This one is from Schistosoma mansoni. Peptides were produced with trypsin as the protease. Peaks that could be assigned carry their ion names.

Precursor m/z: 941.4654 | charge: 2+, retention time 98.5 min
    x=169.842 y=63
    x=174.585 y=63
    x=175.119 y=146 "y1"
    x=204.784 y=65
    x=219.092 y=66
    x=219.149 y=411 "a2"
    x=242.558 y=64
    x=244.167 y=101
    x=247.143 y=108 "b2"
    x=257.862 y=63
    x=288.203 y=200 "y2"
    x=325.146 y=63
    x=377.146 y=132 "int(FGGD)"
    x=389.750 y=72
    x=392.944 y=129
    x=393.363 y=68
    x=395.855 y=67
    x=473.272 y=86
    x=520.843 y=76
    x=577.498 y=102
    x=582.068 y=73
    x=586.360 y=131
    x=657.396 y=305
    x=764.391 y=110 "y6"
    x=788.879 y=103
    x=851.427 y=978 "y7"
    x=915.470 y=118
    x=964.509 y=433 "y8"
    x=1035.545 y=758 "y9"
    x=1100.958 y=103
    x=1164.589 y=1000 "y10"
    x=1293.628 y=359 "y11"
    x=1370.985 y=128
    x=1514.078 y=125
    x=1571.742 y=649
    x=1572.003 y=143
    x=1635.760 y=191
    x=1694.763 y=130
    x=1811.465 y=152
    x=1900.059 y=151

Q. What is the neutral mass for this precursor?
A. Applying (m/z − 1.00728) × 2 yields 1880.916 Da.

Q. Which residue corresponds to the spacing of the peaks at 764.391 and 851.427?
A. They sit 87.036 apart, and that matches serine (S) (residue mass 87.032).

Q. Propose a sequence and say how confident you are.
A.
1) VFGGDLEEALSAFEELR 99%

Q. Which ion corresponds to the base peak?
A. The peak at m/z 1164.589 is y10: the last 10 residues (EALSAFEELR), charge 1+.